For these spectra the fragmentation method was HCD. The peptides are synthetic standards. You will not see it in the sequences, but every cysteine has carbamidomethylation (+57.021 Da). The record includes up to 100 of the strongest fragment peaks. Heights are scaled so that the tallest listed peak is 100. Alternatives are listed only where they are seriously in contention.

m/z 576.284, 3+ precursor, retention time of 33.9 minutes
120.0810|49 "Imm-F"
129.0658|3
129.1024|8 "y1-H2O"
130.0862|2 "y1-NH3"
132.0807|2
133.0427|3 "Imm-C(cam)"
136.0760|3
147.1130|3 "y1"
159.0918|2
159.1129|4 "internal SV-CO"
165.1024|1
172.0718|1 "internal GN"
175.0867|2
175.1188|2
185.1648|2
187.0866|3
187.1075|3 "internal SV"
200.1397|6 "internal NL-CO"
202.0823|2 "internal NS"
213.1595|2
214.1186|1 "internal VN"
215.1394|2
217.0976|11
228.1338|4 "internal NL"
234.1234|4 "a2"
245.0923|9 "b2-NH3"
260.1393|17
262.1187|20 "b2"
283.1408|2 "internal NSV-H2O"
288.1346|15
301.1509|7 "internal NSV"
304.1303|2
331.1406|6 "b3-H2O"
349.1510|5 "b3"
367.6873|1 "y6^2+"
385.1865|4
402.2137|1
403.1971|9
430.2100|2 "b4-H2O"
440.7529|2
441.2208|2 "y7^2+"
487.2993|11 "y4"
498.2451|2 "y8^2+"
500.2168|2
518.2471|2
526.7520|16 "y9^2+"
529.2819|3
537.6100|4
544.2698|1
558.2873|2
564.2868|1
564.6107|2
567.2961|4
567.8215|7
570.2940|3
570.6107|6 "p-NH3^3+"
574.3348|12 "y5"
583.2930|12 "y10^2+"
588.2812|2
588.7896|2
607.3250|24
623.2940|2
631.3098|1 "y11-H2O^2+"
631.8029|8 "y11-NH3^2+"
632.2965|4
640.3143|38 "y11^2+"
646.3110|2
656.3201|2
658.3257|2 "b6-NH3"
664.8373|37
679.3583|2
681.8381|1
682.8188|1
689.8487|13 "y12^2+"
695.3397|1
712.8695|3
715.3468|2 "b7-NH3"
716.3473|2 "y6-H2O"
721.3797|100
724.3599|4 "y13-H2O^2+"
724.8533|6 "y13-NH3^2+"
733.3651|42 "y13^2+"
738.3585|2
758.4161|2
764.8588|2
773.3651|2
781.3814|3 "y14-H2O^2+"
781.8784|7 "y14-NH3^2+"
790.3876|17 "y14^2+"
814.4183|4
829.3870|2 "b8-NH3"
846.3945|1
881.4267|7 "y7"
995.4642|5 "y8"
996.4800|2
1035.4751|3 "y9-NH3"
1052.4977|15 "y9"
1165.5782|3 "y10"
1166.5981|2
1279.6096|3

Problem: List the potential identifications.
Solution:
* FNSVNLGNFCSPSRK	99%

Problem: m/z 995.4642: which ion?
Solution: m/z 995.4642 is identified as y8, representing the last 8 residues (NFCSPSRK), charge 1+.